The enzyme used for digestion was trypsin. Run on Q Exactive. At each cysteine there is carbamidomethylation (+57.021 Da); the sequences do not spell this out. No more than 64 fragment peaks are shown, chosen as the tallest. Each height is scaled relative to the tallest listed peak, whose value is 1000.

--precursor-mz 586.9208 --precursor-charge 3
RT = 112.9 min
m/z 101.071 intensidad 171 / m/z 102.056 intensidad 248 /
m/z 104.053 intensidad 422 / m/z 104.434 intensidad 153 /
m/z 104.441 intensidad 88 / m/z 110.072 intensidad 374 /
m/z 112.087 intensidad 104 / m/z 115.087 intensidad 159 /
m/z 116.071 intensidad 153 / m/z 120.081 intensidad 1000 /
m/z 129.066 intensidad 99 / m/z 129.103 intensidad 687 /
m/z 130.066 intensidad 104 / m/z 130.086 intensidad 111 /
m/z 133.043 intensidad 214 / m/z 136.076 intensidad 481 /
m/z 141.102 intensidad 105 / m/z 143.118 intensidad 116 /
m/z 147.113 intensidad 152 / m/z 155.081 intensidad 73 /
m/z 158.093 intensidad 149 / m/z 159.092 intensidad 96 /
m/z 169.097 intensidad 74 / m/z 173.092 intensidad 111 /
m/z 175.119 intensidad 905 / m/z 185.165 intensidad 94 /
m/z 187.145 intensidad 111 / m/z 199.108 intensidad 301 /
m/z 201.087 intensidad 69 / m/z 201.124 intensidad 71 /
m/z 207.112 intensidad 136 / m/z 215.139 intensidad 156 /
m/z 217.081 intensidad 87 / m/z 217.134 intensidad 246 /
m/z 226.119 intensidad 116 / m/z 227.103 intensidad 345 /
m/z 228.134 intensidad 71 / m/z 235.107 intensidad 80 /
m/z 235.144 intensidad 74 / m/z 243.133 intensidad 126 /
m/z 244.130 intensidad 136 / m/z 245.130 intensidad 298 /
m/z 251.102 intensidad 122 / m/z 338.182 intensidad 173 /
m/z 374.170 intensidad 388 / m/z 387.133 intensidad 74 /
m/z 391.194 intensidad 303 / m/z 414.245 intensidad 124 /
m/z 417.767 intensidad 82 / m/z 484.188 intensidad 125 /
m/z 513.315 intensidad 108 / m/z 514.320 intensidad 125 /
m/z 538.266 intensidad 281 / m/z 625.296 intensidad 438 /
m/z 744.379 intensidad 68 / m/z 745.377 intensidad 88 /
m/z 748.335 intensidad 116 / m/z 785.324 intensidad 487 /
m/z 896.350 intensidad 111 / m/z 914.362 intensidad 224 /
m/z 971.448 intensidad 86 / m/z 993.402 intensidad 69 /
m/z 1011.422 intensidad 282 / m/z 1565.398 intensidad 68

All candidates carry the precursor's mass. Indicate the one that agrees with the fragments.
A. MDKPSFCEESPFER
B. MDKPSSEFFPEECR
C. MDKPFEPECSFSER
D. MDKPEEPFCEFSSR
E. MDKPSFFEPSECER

C fits best.

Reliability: firm, 99%
Assignments: immonium E (102.056); immonium M (104.053); immonium R-NH3 (112.087); immonium F (120.081); immonium C(cam) (133.043); y1-NH3 (158.093); y1 (175.119); int EP-CO (199.108); int SF-CO (207.112); int SE (217.081); int PF-CO (217.134); int EP (227.103); int SF (235.107); int DK (244.130); int PF (245.130); y3-NH3 (374.170); int PEC (387.133); y3 (391.194); y4 (538.266); y5 (625.296); b6 (748.335); y6 (785.324); y7-H2O (896.350); y7 (914.362); y8 (1011.422)